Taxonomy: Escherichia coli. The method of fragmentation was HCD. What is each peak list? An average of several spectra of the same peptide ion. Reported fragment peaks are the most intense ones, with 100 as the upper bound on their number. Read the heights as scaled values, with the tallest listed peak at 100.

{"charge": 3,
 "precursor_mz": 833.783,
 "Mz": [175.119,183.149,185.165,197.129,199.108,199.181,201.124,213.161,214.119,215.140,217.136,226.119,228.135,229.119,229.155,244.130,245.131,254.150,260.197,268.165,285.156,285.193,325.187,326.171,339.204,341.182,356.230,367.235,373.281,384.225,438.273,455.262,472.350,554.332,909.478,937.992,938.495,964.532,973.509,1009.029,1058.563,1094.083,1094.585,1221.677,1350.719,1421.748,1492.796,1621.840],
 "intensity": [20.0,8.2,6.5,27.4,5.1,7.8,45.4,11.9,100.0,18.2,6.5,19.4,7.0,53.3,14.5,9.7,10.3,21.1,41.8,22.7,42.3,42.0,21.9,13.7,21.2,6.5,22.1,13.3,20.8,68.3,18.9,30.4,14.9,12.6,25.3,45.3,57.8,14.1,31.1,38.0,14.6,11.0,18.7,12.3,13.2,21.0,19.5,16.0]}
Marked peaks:
internal VI-CO	185.165
internal PV	197.129
internal VE-CO	201.124
internal VI	213.161
b3	214.119
internal AGP	226.119
internal VE	229.119
internal GPV	254.150
y2	260.197
internal AGPV	325.187
internal PVE	326.171
a5	356.230
y3	373.281
b5	384.225
y4	472.350
b7	554.332
y16^2	909.478
y17^2	937.992
y17^2 M+1	938.495
y8	964.532
y18^2	973.509
y19^2	1009.029
y20^2	1058.563
y21^2	1094.083
y21^2 M+1	1094.585
y10	1221.677
y11	1350.719
y12	1421.748
y13	1492.796
y14	1621.840
Best candidate: AAAVAVAAGPVEAAEEKTEFDVILK
Chance of being right: 99%
PTMs: none | Matched intensity: 73% | Backbone bonds with an ion: 16 of 24 | Protein: Large ribosomal subunit protein bL12 (rplL, P0A7K2) | Position in protein: 36-60 | Organism: Escherichia coli | Order taken from the database: P10-V11, E16-K17, T18-D21, L24-K25